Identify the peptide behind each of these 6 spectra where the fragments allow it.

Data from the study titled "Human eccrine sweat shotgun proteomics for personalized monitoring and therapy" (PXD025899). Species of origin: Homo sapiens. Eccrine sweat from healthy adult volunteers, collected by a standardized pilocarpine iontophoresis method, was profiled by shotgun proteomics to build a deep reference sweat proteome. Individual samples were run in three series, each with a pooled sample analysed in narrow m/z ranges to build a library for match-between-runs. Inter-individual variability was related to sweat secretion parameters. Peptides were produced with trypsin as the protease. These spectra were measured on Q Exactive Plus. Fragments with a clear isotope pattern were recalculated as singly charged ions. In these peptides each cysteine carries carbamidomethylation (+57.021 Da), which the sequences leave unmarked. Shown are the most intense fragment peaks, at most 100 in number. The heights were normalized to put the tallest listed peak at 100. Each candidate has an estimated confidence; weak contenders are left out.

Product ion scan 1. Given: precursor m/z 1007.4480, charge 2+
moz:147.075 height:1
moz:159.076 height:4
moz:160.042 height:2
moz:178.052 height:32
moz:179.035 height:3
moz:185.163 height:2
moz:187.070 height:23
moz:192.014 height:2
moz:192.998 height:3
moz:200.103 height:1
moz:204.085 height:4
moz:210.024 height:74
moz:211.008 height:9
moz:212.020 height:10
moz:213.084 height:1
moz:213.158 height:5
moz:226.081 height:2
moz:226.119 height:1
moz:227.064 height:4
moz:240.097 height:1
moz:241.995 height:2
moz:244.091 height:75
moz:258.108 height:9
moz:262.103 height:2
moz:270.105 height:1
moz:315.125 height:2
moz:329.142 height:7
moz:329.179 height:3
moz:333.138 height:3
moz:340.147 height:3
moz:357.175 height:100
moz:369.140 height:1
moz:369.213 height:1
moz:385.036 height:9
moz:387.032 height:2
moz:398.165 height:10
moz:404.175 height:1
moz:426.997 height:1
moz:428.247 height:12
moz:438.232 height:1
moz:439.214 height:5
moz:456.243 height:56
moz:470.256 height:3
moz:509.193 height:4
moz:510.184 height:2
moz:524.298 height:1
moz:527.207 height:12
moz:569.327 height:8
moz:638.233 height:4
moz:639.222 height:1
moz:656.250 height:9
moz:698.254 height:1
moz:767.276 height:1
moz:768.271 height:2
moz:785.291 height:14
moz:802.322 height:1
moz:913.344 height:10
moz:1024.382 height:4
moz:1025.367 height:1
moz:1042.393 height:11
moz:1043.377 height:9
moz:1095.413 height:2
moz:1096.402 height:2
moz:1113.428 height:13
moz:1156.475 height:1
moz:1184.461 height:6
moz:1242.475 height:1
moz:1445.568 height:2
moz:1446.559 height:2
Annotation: 262.103 y3 +GEG, 333.138 y4 +A, 404.175 y5 +A, 1445.568 y14, 244.091 b2 +DQ, 357.175 b3 +L, 456.243 b4 +V, 569.327 b5 +I, 187.070 y2-H2O, 315.125 y4-H2O, 226.081 b2-H2O, 227.064 b2-NH3, 340.147 b3-NH3, 438.232 b4-H2O, 439.214 b4-NH3, 329.179 a3, 428.247 a4, 185.163 int LV-CO, 200.103 int AAG, 213.084 int PD, 213.158 int LV, 240.097 int QE-H2O, 258.108 int QE, 270.105 int PDG, 329.142 int QEA, 398.165 int PDGQ, 527.207 int PDGQE, 656.250 int PDGQEE, 1446.559 y14 isotope
First choice: DQLVIPDGQEEEQEAAGEG
Assignment confidence: probable
Calculated mass: 2012.8811 Da; Share of listed intensity explained: 58%; Protein: Golgi membrane protein 1 (GOLM1, Q8NBJ4)

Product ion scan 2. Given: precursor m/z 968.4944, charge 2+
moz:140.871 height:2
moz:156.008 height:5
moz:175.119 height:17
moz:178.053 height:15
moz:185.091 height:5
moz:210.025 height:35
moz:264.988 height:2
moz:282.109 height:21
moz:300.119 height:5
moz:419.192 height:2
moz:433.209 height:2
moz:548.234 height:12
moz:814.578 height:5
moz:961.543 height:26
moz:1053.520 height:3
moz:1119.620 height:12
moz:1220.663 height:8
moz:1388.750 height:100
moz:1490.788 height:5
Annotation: 175.119 y1 +R, 961.543 y9, 1119.620 y11 +GT, 1220.663 y12 +T, 1388.750 y14 +PA, 300.119 b3 +DPS, 548.234 b5 +FT, 282.109 b3-H2O, 185.091 a2, 433.209 int PSFT
First choice: DPSFTPATGTPVVGGLTYR
Assignment confidence: probable
Calculated mass: 1934.9738 Da; Share of listed intensity explained: 74%; Protein: Arginase-1 (ARG1, P05089)

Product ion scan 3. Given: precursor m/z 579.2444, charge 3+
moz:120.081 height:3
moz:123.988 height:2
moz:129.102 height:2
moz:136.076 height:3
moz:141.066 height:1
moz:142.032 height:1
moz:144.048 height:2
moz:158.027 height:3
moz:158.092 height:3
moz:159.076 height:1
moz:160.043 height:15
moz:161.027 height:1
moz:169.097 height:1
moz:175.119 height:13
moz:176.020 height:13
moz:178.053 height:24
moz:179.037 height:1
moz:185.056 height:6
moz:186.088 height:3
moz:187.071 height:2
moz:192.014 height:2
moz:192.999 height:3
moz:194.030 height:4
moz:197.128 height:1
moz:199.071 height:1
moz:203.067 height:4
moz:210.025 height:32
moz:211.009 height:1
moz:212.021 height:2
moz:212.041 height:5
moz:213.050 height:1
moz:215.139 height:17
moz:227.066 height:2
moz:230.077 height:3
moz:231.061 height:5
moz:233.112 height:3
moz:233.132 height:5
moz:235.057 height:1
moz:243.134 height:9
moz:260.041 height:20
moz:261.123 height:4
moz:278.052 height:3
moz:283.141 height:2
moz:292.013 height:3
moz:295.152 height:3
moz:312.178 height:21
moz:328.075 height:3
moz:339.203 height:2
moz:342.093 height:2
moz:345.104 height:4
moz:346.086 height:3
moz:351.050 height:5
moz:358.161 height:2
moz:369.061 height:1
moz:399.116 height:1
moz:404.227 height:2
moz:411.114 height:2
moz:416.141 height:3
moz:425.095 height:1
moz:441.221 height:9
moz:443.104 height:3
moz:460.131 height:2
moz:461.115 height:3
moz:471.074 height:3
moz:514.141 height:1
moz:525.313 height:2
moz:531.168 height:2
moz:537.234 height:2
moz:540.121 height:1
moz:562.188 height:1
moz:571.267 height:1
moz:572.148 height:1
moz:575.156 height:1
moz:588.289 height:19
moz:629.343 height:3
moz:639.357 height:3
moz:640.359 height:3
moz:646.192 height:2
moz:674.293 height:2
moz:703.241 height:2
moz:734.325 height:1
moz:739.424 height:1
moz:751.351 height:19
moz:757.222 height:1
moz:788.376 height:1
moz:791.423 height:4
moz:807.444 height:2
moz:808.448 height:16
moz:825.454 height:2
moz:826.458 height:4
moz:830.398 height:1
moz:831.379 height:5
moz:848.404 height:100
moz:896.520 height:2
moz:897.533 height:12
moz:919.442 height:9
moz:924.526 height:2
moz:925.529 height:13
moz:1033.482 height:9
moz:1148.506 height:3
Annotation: 175.119 y1 +R, 312.178 y2 +H, 441.221 y3 +E, 588.289 y4 +F, 751.351 y5 +Y, 848.404 y6 +P, 919.442 y7 +A, 1033.482 y8 +N, 1148.506 y9 +D, 243.134 b2 +IE, 358.161 b3 +D, 703.241 b6 +DN[+0.9840]D, 158.092 y1-NH3, 295.152 y2-NH3, 571.267 y4-NH3, 734.325 y5-NH3, 830.398 y6-H2O, 831.379 y6-NH3, 215.139 a2, 169.097 int AP, 186.088 int NA, 203.067 int DD-CO, 230.077 int DN, 231.061 int DD, 261.123 int PY, 283.141 int NAP, 345.104 int N[+0.9840]DN, 346.086 int DDN[+0.9840], 416.141 int N[+0.9840]DNA, 460.131 int DN[+0.9840]DN, 461.115 int DDN[+0.9840]D, 537.234 int PYFE, 674.293 int PYFEH, 120.081 immonium F, 136.076 immonium Y
First choice: IEDDN[+0.9840]DNAPYFEHR
Assignment confidence: probable
Calculated mass: 1734.7122 Da; Share of listed intensity explained: 52%; Protein: Desmocollin-1 (DSC1, Q08554)

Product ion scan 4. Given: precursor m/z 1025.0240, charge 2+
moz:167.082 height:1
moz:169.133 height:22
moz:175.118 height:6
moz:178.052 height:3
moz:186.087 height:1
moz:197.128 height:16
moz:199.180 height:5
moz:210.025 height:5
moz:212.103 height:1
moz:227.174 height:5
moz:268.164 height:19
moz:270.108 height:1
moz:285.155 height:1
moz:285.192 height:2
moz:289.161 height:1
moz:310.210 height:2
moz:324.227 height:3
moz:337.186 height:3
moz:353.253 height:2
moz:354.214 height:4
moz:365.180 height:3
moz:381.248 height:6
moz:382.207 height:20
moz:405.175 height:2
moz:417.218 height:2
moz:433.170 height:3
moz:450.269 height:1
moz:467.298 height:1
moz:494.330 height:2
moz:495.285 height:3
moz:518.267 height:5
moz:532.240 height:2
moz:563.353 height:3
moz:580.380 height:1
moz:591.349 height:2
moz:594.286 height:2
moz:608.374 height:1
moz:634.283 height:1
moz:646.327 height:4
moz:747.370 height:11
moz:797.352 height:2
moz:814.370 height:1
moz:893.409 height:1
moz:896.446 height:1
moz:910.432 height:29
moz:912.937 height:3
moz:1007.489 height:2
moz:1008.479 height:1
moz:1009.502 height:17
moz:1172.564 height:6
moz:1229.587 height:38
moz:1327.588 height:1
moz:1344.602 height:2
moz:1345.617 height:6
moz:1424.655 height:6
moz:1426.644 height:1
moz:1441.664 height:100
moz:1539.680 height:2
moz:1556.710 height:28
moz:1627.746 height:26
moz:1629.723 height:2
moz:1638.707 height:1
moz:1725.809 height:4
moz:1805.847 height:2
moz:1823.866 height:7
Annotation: 175.118 y1 +R, 289.161 y2 +N, 417.218 y3 +Q, 518.267 y4 +T, 646.327 y5 +Q, 747.370 y6 +T, 910.432 y7 +Y, 1009.502 y8 +V, 1172.564 y9 +Y, 1229.587 y10 +G, 1344.602 y11 +D, 1441.664 y12 +P, 1725.809 y15 +VAN, 227.174 b2 +LL, 324.227 b3 +P, 494.330 b5 +VA, 608.374 b6 +N, 893.409 y7-NH3, 1327.588 y11-NH3, 1805.847 y16-NH3, 591.349 b6-NH3, 199.180 a2, 580.380 a6, 169.133 int PV-CO, 186.087 int AN, 197.128 int PV, 212.103 int NP, 268.164 int PVA, 270.108 int PDG, 285.155 int VAN, 310.210 int LPV, 381.248 int LPVA, 382.207 int PVAN, 433.170 int PDGY, 532.240 int PDGYV, 594.286 int PVANPD
First choice: LLPVANPDGYVYTQTQNR
Assignment confidence: secure
Calculated mass: 2048.0327 Da; Share of listed intensity explained: 73%; Protein: Carboxypeptidase A4 (CPA4, Q9UI42)

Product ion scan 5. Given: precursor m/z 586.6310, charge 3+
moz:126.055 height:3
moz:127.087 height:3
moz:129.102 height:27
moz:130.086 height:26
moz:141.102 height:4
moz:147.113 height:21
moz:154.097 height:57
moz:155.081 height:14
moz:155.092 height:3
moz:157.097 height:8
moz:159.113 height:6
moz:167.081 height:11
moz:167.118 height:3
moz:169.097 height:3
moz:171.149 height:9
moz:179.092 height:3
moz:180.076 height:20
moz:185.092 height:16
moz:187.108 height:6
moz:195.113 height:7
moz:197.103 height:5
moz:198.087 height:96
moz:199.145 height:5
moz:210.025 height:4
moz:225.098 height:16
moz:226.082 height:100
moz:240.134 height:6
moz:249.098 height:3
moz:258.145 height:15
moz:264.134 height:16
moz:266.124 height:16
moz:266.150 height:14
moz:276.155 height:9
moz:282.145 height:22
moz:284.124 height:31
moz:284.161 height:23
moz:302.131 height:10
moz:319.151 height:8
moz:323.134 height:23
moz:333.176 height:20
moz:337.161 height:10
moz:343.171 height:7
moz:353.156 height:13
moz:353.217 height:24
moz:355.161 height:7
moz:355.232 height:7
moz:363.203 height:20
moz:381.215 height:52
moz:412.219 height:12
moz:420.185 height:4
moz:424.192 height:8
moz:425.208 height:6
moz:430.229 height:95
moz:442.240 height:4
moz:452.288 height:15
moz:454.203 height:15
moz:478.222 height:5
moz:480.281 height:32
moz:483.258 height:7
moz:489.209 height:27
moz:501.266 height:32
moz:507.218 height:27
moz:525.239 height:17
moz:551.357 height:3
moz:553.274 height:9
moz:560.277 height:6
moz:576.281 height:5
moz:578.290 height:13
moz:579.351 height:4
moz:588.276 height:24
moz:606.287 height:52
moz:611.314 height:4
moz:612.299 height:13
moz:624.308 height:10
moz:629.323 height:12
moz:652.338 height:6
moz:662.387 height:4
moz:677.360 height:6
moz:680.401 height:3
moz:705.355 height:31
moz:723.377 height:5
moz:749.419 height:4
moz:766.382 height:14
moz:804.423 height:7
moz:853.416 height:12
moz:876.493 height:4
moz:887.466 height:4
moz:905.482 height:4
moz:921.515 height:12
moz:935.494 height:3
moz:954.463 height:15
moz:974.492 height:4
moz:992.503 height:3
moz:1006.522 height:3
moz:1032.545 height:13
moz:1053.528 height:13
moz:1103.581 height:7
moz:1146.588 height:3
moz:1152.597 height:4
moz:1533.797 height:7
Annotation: 147.113 y1 +K, 276.155 y2 +E, 333.176 y3 +G, 430.229 y4 +P, 501.266 y5 +A, 629.323 y6 +Q, 766.382 y7 +H, 853.416 y8 +S, 954.463 y9 +T, 1053.528 y10 +V, 1152.597 y11 +V, 226.082 b2 +QD[-18.0106], 323.134 b3 +P, 420.185 b4 +P, 507.218 b5 +S, 606.287 b6 +V, 705.355 b7 +V, 804.423 b8 +V, 992.503 b10 +TS, 129.102 y1-H2O, 130.086 y1-NH3, 258.145 y2-H2O, 412.219 y4-H2O, 483.258 y5-H2O, 611.314 y6-H2O, 612.299 y6-NH3, 489.209 b5-H2O, 588.276 b6-H2O, 887.466 b9-H2O, 974.492 b10-H2O, 198.087 a2, 578.290 a6, 677.360 a7, 127.087 int PG-CO, 141.102 int AP-CO, 155.081 int PG, 157.097 int PS-CO, 159.113 int SV-CO, 167.081 int PS-H2O, 167.118 int PP-CO, 169.097 int AP, 171.149 int VV-CO, 185.092 int PS, 187.108 int SV, 195.113 int PP, 197.103 int SH-CO, 199.145 int VV, 225.098 int SH, 264.134 int PPS-H2O, 266.124 int HQ, 266.150 int PSV-H2O, 282.145 int PPS, 284.124 int PGE, 284.161 int PSV, 337.161 int HQA, 353.156 int SHQ, 355.161 int APGE, 381.215 int PPSV, 424.192 int SHQA, 454.203 int TSHQ, 480.281 int PPSVV, 579.351 int PPSVVV
First choice: QD[-18.0106]PPSVVVTSHQAPGEK
Assignment confidence: favoured
Lower-ranked matches: QDPPS[-18.0106]VVVTSHQAPGEK (outside chance)
Protein: Zinc-alpha-2-glycoprotein (AZGP1, P25311)

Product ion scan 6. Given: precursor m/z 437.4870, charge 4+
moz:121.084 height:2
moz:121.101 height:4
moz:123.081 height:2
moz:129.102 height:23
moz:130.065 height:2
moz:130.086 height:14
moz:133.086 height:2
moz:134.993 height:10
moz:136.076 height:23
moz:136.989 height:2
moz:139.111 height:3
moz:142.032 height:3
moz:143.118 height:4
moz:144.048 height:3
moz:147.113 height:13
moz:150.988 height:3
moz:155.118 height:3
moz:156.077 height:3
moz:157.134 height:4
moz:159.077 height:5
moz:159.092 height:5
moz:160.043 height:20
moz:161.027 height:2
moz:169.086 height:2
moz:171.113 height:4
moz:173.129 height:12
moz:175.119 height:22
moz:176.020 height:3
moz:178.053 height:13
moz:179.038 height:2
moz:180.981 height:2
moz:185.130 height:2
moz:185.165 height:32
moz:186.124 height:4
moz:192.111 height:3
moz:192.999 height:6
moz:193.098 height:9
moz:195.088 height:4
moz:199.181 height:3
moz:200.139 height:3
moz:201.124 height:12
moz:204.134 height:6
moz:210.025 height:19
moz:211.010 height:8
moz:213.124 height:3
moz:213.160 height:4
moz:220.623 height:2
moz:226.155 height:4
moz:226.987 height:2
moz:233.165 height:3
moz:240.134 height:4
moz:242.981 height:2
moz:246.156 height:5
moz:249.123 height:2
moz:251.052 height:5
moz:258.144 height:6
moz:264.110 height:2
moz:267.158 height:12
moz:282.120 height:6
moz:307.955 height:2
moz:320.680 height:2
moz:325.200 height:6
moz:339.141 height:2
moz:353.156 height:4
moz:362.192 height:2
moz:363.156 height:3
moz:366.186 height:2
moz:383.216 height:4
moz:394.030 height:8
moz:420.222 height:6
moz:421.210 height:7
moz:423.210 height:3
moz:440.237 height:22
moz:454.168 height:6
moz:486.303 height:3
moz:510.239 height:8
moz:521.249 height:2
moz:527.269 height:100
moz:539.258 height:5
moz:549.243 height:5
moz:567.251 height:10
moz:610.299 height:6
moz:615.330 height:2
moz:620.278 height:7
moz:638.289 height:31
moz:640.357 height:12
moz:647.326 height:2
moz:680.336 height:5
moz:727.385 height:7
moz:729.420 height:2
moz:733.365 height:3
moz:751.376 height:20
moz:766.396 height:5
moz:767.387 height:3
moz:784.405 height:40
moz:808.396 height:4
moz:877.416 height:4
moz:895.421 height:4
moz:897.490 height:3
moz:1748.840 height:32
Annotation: 175.119 y1 +R, 246.156 y2 +A, 383.216 y3 +H, 192.111 y3²⁺, 440.237 y4 +G, 220.623 y4²⁺, 527.269 y5 +S, 640.357 y6 +I, 320.680 y6²⁺, 727.385 y7 +S, 784.405 y8 +G, 897.490 y9 +I, 213.160 b2 +VL, 366.186 y3-NH3, 423.210 y4-NH3, 510.239 y5-NH3, 766.396 y8-H2O, 767.387 y8-NH3, 185.165 a2, 240.134 int IGS-H2O, 258.144 int IGS, 264.110 int SGH-H2O, 282.120 int SGH, 353.156 int SGHA
First choice: VLGGDHSLAIGSISGHAR
Assignment confidence: secure
Calculated mass: 1745.9173 Da; Share of listed intensity explained: 38%; Protein: Arginase-1 (ARG1, P05089)